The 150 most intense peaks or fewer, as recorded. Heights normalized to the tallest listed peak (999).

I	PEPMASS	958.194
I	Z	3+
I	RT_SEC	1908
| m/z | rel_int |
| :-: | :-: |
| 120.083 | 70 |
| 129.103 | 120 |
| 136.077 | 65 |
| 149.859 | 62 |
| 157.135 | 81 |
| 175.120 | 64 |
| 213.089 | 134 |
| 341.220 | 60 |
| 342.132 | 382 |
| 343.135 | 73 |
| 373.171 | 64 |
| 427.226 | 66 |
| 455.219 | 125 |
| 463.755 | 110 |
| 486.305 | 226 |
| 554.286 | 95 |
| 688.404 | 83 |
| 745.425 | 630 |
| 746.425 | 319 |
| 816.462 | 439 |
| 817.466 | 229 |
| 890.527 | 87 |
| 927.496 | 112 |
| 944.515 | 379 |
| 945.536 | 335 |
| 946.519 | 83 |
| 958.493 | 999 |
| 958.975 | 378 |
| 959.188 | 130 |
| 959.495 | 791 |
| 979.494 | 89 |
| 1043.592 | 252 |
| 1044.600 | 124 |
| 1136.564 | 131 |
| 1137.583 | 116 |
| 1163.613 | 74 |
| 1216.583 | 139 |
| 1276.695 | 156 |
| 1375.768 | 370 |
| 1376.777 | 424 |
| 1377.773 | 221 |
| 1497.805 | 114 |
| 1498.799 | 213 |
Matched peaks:
157.14  a2
175.12  y1
213.09  int. PD
341.22  int. IVQ
342.13  int. PDE
343.14  int. PDE isotope
455.22  int. PDEI
463.76  y9-18^2+
486.31  y4
554.29  int. PDEIV
688.40  y6
745.43  y7
746.43  y7 isotope
816.46  y8
817.47  y8 isotope
927.50  y9-17
944.52  y9
1043.59  y10
1044.60  y10 isotope
1163.61  b12
1276.70  b13
1375.77  b14
1376.78  b14 isotope
1377.77  b14 2nd isotope
1497.81  y14
Best candidate: ALTEAPTGLHTALVPDEIVQAGTTPLTR
Estimated probability: 0.90
Chemical formula: C126H210N34O42
Explained intensity: 57%
Cleavages seen: 10 of 27
Protein: DNA helicase-like protein (DEACI_0032, A0A8S0WR66)
Protein's organism: Acididesulfobacillus acetoxydans
Measured neutral mass: 2871.560 Da

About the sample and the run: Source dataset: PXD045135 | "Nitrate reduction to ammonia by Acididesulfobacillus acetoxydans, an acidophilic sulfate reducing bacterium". Species: Acididesulfobacillus acetoxydans. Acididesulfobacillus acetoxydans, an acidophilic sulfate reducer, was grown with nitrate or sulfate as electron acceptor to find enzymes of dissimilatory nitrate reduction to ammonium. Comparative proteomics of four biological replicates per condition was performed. Sample conditions: strain: DSM 29876; material: cells; medium: anoxic basal medium with glycerol and yeast extract; time: mid-exponential phase; treatment: nitrate as electron acceptor (20 mM nitrate). Protease: trypsin. Instrument and fragmentation method: Orbitrap Exploris 480, HCD.